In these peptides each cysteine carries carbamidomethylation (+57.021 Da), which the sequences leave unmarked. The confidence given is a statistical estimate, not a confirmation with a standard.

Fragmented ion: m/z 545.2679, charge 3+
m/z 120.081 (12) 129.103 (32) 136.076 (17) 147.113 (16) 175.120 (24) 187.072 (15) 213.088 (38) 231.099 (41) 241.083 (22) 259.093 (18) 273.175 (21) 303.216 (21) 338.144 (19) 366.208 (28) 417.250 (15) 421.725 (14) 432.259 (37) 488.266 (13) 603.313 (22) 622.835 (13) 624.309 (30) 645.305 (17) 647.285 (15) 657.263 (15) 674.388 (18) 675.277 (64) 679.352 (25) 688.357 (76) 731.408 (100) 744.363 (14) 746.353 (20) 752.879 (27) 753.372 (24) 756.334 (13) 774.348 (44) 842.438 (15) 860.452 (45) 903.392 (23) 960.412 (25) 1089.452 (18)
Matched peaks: y1 +K at 147.11, y2 +R at 303.22, y3 +E at 432.26, y4^2 +L at 273.18, y5 +E at 674.39, y6 +G at 731.41, y6^2 at 366.21, y7 +E at 860.45, y10^2 +REV at 622.84, y11^2 +M at 688.36, y12^2 +E at 752.88, b2 +[Acetyl]-SE at 259.09, b5 +MRE at 675.28, b5^2 at 338.14, b6 +V at 774.35, b7 +E at 903.39, b8 +G at 960.41, b9 +E at 1089.45, y1-H2O at 129.10, y7-H2O at 842.44, y7-H2O^2 at 421.73, y11-H2O^2 at 679.35, y12-NH3^2 at 744.36, b2-H2O at 241.08, b5-H2O at 657.26, b6-H2O at 756.33, a2 at 231.10, a5 at 647.29, a6 at 746.35, internal EG at 187.07
First choice: [Acetyl]-SEMREVEGELERK (confidence 90%)
Modifications: acetylation on the N-terminus; Calculated monoisotopic mass: 1632.7777 Da; Precursor mass error: +2.5 ppm; Cleavages seen: 11 of 12; From protein: Laminin subunit gamma-2 (LAMC2, Q13753); Position in protein: 1051-1063; Neutral mass: 1632.782 Da; Order not shown by the fragments: R4-E5

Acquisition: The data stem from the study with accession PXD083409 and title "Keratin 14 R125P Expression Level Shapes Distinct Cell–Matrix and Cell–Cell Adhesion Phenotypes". Material from Homo sapiens was analysed. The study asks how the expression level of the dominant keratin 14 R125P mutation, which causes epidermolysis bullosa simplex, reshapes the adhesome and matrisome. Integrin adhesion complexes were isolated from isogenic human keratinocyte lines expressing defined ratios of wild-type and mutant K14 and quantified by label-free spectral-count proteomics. Sample conditions: material: integrin adhesion complexes from keratinocytes; time: 72 h culture; extract: DTBP-crosslinked integrin adhesion complex isolation, in-gel trypsin digestion. Proteolytic enzyme: trypsin. The data come from Q Exactive HF.